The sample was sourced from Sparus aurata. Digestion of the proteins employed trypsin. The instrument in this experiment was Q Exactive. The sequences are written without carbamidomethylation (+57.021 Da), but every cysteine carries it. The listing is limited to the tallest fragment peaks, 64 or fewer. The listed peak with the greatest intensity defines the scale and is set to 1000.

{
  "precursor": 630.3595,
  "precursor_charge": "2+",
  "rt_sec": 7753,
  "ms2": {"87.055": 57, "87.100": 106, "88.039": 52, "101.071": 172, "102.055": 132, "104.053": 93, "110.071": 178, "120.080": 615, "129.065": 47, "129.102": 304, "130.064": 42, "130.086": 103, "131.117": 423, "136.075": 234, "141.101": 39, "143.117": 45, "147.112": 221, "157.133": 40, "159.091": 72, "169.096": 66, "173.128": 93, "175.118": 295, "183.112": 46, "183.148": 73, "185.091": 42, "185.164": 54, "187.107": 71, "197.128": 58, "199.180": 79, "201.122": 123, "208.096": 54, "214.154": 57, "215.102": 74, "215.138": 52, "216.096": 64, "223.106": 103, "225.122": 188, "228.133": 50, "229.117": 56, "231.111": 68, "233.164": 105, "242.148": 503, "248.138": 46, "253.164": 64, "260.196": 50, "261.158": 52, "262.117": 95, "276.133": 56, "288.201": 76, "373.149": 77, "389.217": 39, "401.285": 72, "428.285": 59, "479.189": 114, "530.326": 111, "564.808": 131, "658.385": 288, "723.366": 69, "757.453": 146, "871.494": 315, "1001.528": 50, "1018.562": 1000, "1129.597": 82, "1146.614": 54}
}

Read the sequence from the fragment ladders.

Precursor m/z = 630.3595, charge = 2+, neutral mass = 1258.704 Da.

The y series goes from the C-terminus, and its starting value is water plus a proton (19.018):
y1 175.118: +156.100 = R
y2 288.201: +113.083 = L/I
y3 401.285: +113.084 = L/I
y4 530.326: +129.041 = E
y5 658.385: +128.059 = Q
y6 757.453: +99.068 = V
y7 871.494: +114.041 = N
y8 1018.562: +147.068 = F
y9 1146.614: +128.052 = Q
Last y -> MH+ (whole peptide): 113.10 = L/I

b-ion ladder, read starting at the N-terminus, from a single proton (1.007):
b2 242.148: +241.141 = a gap, perhaps L/I + Q
b3 389.217: +147.069 = F

The sequence assigned to this spectrum is IQFNVQELLR, and its computed mass is 1258.703 Da. Caveat: nothing in these steps tells L from I.

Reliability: 99%
Fragment matches: y1 175.118 | y2 288.201 | y3 401.285 | y4 530.326 | y5 658.385 | y6 757.453 | y7 871.494 | y8 1018.562 | y9 1146.614 | b2 242.148 | b3 389.217 | y8-NH3 1001.528 | y9-NH3 1129.597 | y9-H2O++ 564.808 | b2-NH3 225.122 | a2 214.154 | int(VQ) 228.133 | int(QF-CO) 248.138 | int(FN) 262.117 | int(QF) 276.133 | N immonium 87.055 | Q immonium 101.071 | E immonium 102.055 | F immonium 120.080